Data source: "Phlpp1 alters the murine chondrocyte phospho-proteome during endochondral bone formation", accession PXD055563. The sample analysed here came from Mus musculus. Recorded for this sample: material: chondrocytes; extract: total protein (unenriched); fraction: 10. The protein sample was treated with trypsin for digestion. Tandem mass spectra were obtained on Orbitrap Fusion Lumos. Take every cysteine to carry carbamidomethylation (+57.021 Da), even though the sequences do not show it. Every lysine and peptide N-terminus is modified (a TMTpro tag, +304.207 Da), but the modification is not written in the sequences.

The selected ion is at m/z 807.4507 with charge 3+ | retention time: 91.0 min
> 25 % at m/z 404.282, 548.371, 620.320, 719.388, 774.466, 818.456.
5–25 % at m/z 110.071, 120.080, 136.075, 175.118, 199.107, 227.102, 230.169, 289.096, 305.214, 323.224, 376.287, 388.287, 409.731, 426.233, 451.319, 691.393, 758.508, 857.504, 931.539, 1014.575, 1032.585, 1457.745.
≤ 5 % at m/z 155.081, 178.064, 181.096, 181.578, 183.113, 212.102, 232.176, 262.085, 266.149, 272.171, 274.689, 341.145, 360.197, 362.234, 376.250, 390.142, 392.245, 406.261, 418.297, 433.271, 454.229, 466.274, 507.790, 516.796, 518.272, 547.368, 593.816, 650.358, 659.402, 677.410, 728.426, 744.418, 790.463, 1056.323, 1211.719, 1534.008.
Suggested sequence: GEEVVLTCQVGGLPEPK, secure, 99%
Modified residues: only the fixed ones
Calculated monoisotopic mass: 2419.3278 Da
Mass error: +1.0 ppm
Matched intensity: 63%
Bonds covered: 10 of 16
Protein's organism: Mus musculus
Measured neutral mass: 2419.330 Da
Annotation: 199.107 [int. PE-CO], 227.102 [int. PE], 262.085 [int. TC], 274.689 [y2^2], 289.096 [int. CQ], 305.214 [intact tag], 362.234 [b1], 390.142 [int. TCQ], 451.319 [y1], 548.371 [y2], 620.320 [b3], 659.402 [y3-H2O], 677.410 [y3], 691.393 [a4], 719.388 [b4], 774.466 [y4], 790.463 [a5], 818.456 [b5], 931.539 [b6], 1014.575 [b7-H2O], 1032.585 [b7]